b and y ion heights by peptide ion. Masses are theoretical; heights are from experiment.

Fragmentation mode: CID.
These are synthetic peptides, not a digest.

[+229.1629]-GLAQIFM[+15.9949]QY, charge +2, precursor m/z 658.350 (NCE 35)
(712.456,999) b_5
(859.524,839) b_6
(1006.559,569) b_7
(604.244,490) y_4
(599.371,360) b_4
(457.175,350) y_3
(717.328,210) y_5
(471.313,200) b_3
(310.140,180) y_2
(845.386,120) y_6
(400.276,70) b_2
(916.423,50) y_7
(1134.618,40) b_8

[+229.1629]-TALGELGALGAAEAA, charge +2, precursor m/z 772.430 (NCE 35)
(1055.630,999) b_9
(701.403,500) b_5
(942.546,500) b_8
(1183.688,500) b_11
(730.373,416) y_9
(602.314,333) y_7
(814.487,333) b_6
(489.230,250) y_6
(673.352,250) y_8
(1112.651,250) b_10
(1254.725,250) b_12
(515.339,167) b_3
(843.457,167) y_10
(361.172,83) y_4
(572.361,83) b_4
(871.509,83) b_7
(1029.521,83) y_12

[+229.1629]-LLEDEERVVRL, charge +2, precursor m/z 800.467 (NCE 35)
(734.920,999) b_10^2+
(700.408,360) b_4
(656.869,190) b_9^2+
(771.484,140) y_6
(900.526,140) y_7
(642.441,100) y_5
(585.381,90) b_3
(958.493,90) b_6
(829.450,80) b_5
(629.344,60) y_10^2+
(1015.553,50) y_8
(456.338,40) b_2
(343.254,30) b_1
(486.340,30) y_4
(557.801,30) b_7^2+
(607.335,30) b_8^2+
(1312.731,30) b_9
(386.245,20) y_6^2+
(1114.594,20) b_7
(1257.680,20) y_10
(572.801,10) y_9^2+
(1144.596,10) y_9

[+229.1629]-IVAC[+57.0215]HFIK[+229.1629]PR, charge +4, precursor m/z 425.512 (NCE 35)
(445.295,999) y_5^2+
(513.360,809) b_3
(343.254,519) b_1
(371.760,450) y_4^2+
(405.728,320) b_5^2+
(673.390,310) b_4
(476.625,210) b_8^3+
(442.323,150) b_2
(479.263,130) b_6^2+
(396.229,120) y_7^3+
(593.839,120) y_7^2+
(315.218,70) y_3^2+
(629.430,50) y_3
(175.119,30) y_1
(272.172,30) y_2
(419.908,30) y_8^3+
(452.931,30) y_9^3+
(678.892,30) y_9^2+
(535.805,20) b_7^2+
(810.449,20) b_5
(248.176,10) y_4^3+
(508.976,10) b_9^3+
(742.514,10) y_4

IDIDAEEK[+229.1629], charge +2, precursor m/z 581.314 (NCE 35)
(505.318,999) y_2
(634.361,889) y_3
(376.276,799) y_1
(467.258,609) y_6^2+
(820.425,519) y_5
(657.309,420) b_6
(705.398,420) y_4
(528.266,320) b_5
(786.352,300) b_7
(457.229,230) b_4
(229.118,110) b_2
(933.509,110) y_6
(342.202,70) b_3
(524.772,50) y_7^2+
(410.716,40) y_5^2+
(1048.536,20) y_7
(353.203,10) y_4^2+

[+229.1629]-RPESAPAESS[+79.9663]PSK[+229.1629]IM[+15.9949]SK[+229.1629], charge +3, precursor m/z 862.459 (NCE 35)
(824.425,999) y_10^2+
(632.889,280) y_7^2+
(612.367,80) b_3
(1052.026,70) y_15^2+
(1067.568,70) b_8
(1100.552,70) y_16^2+
(386.271,60) b_1
(716.388,40) y_8^2+
(759.904,40) y_9^2+
(770.436,40) b_5
(908.470,40) y_12^2+
(931.974,40) b_13^2+
(938.526,40) b_7
(988.516,40) b_14^2+
(534.288,30) b_8^2+
(723.427,30) y_4
(987.505,30) y_14^2+
(376.276,20) y_1
(463.308,20) y_2
(540.846,20) y_5^2+
(610.343,20) y_3
(1264.770,20) y_7

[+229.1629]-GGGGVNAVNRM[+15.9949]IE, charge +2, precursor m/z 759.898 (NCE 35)
(686.372,999) b_12^2+
(556.312,599) b_10^2+
(742.405,400) b_7
(557.324,200) b_5
(629.830,200) b_11^2+
(841.473,200) b_8

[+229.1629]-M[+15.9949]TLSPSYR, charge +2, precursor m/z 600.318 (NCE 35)
(678.369,999) b_4
(823.431,963) y_7
(722.383,725) y_6
(1025.517,452) b_7
(377.206,416) b_1
(522.267,392) y_4
(862.454,392) b_6
(609.299,369) y_5
(478.253,214) b_2
(175.119,178) y_1
(338.182,71) y_2
(261.637,59) y_4^2+
(305.153,36) y_5^2+
(425.214,24) y_3

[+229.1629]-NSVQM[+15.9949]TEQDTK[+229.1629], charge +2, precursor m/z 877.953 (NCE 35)
(477.323,999) y_2
(1278.583,749) b_9
(720.409,250) y_4
(530.314,125) b_3
(658.372,125) b_4
(1035.498,125) b_7